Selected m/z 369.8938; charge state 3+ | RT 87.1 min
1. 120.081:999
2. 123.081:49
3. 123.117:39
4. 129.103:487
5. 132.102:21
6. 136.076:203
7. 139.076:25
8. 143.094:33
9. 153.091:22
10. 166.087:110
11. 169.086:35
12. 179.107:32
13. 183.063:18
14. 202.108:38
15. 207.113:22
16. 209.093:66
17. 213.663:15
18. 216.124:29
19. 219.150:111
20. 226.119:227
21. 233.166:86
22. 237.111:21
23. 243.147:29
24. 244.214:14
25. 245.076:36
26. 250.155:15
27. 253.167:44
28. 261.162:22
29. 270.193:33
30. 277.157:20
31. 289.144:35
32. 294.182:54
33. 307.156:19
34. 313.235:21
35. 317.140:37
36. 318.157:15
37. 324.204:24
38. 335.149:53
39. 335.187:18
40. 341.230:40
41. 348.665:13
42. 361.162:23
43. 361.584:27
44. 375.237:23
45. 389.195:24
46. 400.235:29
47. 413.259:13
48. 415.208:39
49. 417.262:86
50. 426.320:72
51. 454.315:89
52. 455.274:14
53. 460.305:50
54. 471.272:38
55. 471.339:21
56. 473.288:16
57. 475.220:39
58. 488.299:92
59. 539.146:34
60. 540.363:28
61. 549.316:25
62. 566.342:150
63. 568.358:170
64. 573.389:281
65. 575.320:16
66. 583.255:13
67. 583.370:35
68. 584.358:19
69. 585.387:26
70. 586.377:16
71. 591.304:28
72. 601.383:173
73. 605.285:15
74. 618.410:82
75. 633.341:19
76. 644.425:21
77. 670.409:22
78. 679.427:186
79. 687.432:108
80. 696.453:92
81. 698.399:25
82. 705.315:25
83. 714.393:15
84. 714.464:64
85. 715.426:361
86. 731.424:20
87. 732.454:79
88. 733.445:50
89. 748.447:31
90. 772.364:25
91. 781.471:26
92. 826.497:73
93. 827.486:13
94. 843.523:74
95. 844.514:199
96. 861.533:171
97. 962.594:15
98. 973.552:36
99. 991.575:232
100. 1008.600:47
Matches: {"VFLRAINKF": "firm"}
PTMs: none
Formula: C54H86N14O11
Calculated mass: 1106.6600 Da
Mass error: -0.4 ppm
Bonds covered: 6 of 8
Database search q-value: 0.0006
Protein match: Dedicator of cytokinesis protein 2 (DOCK2, Q92608)
Protein positions: 999-1007
Organism: Homo sapiens
Measured neutral mass: 1106.660 Da
Residues whose order the peaks leave open: R4-A5, I6-N7
Ions assigned: 120.081 = imm. F, 991.575 = y(8)-NH3, 844.514 = y(7)-NH3, 861.533 = y(7), 219.150 = a(2), 166.087 = y(1), 488.299 = int(FLRA), 454.315 = int(LRAI), 417.262 = int(FLR), 294.182 = y(2), 1008.600 = y(8), 341.230 = int(LRA), 748.447 = y(6), 261.162 = y(4)^2+, 731.424 = y(6)-NH3, 277.157 = y(2)-NH3, 575.320 = y(5)-NH3, 250.155 = b(4)-NH3^2+, 455.274 = int(RAIN)

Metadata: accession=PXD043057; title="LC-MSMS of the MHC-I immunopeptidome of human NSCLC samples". Organism: Homo sapiens. The sample: material: lung tumor tissue; clinical group: non-small cell lung carcinoma; extract: MHC class I immunoprecipitation (W6/32), eluted peptides. Digestion enzyme: none used. The measurements were made on orbitrap.